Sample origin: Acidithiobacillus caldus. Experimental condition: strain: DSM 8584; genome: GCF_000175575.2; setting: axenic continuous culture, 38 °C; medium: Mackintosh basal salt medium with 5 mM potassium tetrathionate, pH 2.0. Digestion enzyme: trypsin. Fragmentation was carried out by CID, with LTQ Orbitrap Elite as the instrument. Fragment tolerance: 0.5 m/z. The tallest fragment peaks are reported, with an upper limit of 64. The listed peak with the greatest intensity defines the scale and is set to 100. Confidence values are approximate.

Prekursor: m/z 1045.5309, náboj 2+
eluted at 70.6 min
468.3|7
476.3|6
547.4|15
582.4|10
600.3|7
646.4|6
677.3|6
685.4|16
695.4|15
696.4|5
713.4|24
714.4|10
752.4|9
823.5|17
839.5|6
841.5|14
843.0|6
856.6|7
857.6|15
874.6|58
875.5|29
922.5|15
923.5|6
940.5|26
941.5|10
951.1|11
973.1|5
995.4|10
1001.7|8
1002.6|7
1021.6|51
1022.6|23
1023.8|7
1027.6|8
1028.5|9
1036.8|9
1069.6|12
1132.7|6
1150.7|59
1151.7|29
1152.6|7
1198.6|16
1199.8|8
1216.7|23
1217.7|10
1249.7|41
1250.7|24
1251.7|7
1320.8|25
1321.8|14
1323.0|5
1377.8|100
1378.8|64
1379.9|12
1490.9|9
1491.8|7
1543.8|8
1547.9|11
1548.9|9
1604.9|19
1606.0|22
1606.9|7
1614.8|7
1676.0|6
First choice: TPESAGGIGAVEFPMVADLTK - 0.99
Molecular formula: C92H148N22O31S
Theoretical neutral mass: 2089.0402 Da
Explained intensity: 87%
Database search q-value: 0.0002
Organism: Acidithiobacillus caldus
Precursor neutral mass: 2089.047 Da
Residues whose order the peaks leave open: T1-S4, P14-M15, D18-K21
Fragment annotation: 468.3 (b5-H2O), 476.3 (y4), 547.4 (y5), 582.4 (b7-H2O), 600.3 (b7), 646.4 (y6), 685.4 (a8), 695.4 (b8-H2O), 713.4 (b8), 714.4 (b8 iso1), 752.4 (b9-H2O), 823.5 (b10-H2O), 841.5 (b10), 856.6 (y8-H2O), 874.6 (y8), 875.5 (y8 iso1), 922.5 (b11-H2O), 923.5 (b11-H2O iso1), 940.5 (b11), 941.5 (b11 iso1), 1021.6 (y9), 1022.6 (y9 iso1), 1036.8 (precursor-H2O++), 1069.6 (b12), 1132.7 (y10-H2O), 1150.7 (y10), 1151.7 (y10 iso1), 1198.6 (b13-H2O), 1199.8 (b13-H2O iso1), 1216.7 (b13), 1217.7 (b13 iso1), 1249.7 (y11), 1250.7 (y11 iso1), 1320.8 (y12), 1321.8 (y12 iso1), 1377.8 (y13), 1378.8 (y13 iso1), 1490.9 (y14), 1491.8 (y14 iso1), 1543.8 (b16), 1547.9 (y15), 1548.9 (y15 iso1), 1604.9 (y16), 1606.0 (y16 iso1), 1614.8 (b17), 1676.0 (y17)